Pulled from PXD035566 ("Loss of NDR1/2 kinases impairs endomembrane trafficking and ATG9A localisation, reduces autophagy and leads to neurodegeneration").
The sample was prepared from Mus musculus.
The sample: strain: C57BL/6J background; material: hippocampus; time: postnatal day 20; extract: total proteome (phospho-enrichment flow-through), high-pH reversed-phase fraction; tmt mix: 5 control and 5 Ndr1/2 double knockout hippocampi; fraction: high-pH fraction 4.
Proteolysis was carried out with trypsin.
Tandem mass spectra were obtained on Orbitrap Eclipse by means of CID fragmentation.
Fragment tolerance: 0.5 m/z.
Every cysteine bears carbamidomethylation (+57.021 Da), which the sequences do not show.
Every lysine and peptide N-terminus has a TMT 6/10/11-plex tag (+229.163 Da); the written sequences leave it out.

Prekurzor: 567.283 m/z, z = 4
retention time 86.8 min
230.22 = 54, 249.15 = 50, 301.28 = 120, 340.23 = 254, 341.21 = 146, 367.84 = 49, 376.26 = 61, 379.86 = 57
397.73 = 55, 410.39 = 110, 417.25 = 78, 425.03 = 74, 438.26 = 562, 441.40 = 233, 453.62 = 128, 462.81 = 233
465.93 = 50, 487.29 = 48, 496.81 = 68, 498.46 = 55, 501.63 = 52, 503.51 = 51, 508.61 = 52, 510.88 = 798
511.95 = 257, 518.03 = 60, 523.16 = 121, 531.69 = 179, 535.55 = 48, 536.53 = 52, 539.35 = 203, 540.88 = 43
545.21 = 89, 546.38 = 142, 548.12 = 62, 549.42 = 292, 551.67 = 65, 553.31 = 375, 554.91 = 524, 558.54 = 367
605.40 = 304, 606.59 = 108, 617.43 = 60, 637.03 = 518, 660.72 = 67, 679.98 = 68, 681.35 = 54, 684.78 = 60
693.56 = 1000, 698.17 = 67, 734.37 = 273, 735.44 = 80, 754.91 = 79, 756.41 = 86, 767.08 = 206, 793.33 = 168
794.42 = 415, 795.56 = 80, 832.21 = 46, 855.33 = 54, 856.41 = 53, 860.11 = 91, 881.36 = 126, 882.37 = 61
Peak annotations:
417.25	y3 +ELR
605.40	y5 +GM
734.37	y6 +E
881.36	y7 +F
441.40	y7²⁺
554.91	y9²⁺ +NI
637.03	b9²⁺
693.56	b10²⁺ +I
767.08	b11²⁺ +F
860.11	b13²⁺ +EG
606.59	y5+i
735.44	y6+i
882.37	y7+i
Candidates: {"NHQSVAEYNIFEGMELR": "99%"}
PTMs: only the fixed ones | Chemical formula: C96[13C]4H153N26[15N]O31S | Matched intensity: 34% | Backbone bonds with an ion: 7 of 16 | Source protein: Dihydropyrimidinase-related protein 3 (Dpysl3, Q62188) | Position in protein: 424-440 | Taxon: Mus musculus | Residues the ladder does not order: N1-Y8, E15-R17